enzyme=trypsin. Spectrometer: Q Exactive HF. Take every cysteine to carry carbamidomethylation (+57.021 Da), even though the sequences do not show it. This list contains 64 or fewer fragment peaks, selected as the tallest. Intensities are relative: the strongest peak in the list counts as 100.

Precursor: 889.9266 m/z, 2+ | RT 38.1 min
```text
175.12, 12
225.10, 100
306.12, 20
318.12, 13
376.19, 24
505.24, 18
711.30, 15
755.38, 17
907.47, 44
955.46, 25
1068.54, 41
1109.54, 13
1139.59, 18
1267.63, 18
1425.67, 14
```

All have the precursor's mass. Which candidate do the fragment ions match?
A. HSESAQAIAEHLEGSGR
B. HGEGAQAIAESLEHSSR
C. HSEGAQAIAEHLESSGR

Answer A: HSESAQAIAEHLEGSGR.

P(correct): 99%
What each peak is:
y1: 175.12
y4: 376.19
y5: 505.24
y7: 755.38
y9: 955.46
y10: 1068.54
y11: 1139.59
y12: 1267.63
b2: 225.10
b7: 711.30